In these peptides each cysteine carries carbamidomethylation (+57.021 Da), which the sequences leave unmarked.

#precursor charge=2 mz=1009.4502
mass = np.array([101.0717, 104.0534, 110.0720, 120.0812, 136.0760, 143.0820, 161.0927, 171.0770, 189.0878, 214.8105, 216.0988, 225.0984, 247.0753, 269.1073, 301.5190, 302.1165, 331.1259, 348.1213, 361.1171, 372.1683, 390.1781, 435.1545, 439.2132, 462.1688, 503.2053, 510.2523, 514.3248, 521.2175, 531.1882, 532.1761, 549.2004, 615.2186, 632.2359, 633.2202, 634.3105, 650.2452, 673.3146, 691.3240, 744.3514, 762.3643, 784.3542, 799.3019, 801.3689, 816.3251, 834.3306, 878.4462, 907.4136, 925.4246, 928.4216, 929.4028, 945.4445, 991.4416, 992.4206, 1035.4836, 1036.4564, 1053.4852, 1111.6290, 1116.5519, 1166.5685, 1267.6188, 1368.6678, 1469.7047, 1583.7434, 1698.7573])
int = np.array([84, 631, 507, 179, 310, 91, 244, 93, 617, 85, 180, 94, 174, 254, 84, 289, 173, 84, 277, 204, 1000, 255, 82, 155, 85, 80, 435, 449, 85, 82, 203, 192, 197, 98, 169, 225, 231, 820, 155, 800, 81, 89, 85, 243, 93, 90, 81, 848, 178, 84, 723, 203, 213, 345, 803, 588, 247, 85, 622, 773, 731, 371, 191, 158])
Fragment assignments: 390.1781 y3; 521.2175 y4; 634.3105 y5; 691.3240 y6; 762.3643 y7; 925.4246 y8; 1053.4852 y9; 1166.5685 y10; 1267.6188 y11; 1368.6678 y12; 1469.7047 y13; 1583.7434 y14; 189.0878 b2; 435.1545 b4; 549.2004 b5; 650.2452 b6; 372.1683 y3-H2O; 503.2053 y4-H2O; 673.3146 y6-H2O; 744.3514 y7-H2O; 907.4136 y8-H2O; 1035.4836 y9-H2O; 1036.4564 y9-NH3; 171.0770 b2-H2O; 302.1165 b3-H2O; 531.1882 b5-H2O; 532.1761 b5-NH3; 632.2359 b6-H2O; 633.2202 b6-NH3; 834.3306 b8-H2O; 161.0927 a2; 216.0988 internal NT; 225.0984 internal HS; 247.0753 internal MD; 269.1073 internal MH; 331.1259 internal DNT; 348.1213 internal TMD; 361.1171 internal MDN; 439.2132 internal GLMH; 462.1688 internal TMDN; 101.0717 imm Q; 104.0534 imm M; 110.0720 imm H; 120.0812 imm F; 136.0760 imm Y
Top candidate: STMDNTTTIQYAGLMHSF
ID confidence: 99%
Mods: none | Formula: C86H132N22O30S2 | Theoretical neutral mass: 2016.8921 Da | Precursor mass error: -3.1 ppm | Backbone bonds with an ion: 13 of 17 | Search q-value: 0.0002 | Protein: Dynein light chain roadblock (DYNLRB1, A0A8V0ZTZ2) | Precursor neutral mass: 2016.886 Da | Cleavage: one end was not made by the enzyme | Order not fixed by the main ion series: S1-T2, M3-D4, H16-F18

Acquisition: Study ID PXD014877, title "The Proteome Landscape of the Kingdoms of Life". Experimental condition: organism: Gallus gallus; fraction: high-pH fraction 7. The peptides result from digestion with trypsin. Which instrument and fragmentation? Q Exactive and HCD.